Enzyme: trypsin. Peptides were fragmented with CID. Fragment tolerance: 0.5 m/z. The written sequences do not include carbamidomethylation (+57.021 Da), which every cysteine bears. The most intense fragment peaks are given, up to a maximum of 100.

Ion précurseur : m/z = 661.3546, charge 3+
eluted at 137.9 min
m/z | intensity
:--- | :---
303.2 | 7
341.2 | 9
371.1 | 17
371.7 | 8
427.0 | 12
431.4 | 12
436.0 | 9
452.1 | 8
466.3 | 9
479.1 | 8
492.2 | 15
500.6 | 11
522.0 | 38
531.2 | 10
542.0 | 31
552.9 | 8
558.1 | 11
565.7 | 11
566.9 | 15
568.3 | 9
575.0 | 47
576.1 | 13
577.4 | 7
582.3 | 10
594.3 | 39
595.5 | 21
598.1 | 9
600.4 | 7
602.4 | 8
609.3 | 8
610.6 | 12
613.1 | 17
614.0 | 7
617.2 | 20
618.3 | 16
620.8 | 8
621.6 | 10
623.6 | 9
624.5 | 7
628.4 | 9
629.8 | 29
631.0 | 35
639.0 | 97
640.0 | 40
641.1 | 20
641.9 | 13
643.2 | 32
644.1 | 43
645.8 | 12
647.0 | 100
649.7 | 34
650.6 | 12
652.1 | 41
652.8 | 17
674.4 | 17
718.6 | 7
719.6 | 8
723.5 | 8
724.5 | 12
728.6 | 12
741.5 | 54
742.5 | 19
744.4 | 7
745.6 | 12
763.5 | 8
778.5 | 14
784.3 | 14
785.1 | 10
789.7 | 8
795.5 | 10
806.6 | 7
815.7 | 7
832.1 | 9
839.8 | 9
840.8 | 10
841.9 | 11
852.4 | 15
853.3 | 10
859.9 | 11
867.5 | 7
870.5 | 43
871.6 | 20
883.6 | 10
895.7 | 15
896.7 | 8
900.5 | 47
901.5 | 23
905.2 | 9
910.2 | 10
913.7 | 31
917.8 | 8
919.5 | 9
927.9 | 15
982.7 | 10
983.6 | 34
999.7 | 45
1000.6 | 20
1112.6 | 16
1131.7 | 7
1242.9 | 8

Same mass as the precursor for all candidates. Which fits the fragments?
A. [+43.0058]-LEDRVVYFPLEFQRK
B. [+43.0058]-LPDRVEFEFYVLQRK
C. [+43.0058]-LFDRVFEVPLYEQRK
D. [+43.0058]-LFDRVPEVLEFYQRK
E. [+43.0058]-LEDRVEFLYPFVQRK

[+43.0058]-LFDRVPEVLEFYQRK, option D.

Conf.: 0.85
Ion assignments: y2 +RK = 303.2, y3 +Q = 431.4, y4 +Y = 594.3, y5 +F = 741.5, y6 +E = 870.5, y6(2+) = 436.0, y7 +L = 983.6, y7(2+) = 492.2, y8(2+) +V = 542.0, y12(3+) = 522.0, y14(2+) +FD = 913.7, b5 = 674.4, b7 +PE = 900.5, b8 +V = 999.7, b8(2+) = 500.6, b9 +L = 1112.6, b10(2+) +E = 621.6, y4-NH3 = 577.4, y5-H2O = 723.5, y5 M+1 = 742.5, y6 M+1 = 871.6, b7 M+1 = 901.5, b8 M+1 = 1000.6